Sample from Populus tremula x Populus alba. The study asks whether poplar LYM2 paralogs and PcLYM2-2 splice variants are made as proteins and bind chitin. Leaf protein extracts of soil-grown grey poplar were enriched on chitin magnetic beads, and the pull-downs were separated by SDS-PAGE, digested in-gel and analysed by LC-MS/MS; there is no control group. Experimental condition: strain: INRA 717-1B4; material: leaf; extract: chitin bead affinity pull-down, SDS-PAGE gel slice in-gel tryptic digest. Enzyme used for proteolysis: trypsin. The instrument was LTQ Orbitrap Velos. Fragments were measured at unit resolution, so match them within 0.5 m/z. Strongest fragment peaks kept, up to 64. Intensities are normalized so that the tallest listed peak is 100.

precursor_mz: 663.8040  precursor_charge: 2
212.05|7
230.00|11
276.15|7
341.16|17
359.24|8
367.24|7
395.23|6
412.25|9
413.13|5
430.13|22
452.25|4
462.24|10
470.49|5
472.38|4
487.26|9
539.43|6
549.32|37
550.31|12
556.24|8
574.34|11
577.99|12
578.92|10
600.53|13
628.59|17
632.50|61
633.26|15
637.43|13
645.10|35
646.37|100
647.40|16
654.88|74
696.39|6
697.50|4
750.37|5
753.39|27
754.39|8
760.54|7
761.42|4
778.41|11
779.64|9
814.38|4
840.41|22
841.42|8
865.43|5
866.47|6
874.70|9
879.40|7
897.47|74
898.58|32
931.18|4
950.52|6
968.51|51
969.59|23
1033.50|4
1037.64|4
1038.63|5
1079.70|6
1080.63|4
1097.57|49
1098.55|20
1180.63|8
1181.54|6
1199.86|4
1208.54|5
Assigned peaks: 897.47 -> y8; 654.88 -> precursor-H2O²⁺; 968.51 -> y9; 1097.57 -> y10; 549.32 -> y4; 898.58 -> y8 isotope; 753.39 -> y6; 969.59 -> y9 isotope; 430.13 -> b4; 840.41 -> y7; 1098.55 -> y10 isotope; 341.16 -> b3-H2O; 550.31 -> y4 isotope; 778.41 -> b8; 574.34 -> b6; 462.24 -> y3; 487.26 -> b5; 412.25 -> b4-H2O; 556.24 -> b6-H2O; 754.39 -> y6 isotope; 359.24 -> b3; 841.42 -> y7 isotope; 276.15 -> y2; 879.40 -> y8-H2O; 212.05 -> b2-H2O; 696.39 -> y5; 950.52 -> y9-H2O; 865.43 -> b9; 750.37 -> a8; 1033.50 -> b10-H2O
Best candidate: [Carbamidomethyl]-ATEAGSGFSWEK
Certainty: less likely, 25%
Other contenders: ATE[Carbamidomethyl]AGSGFSWEK, less likely, 5%; other, more likely than not, 70%
Observed mass: 1325.593 Da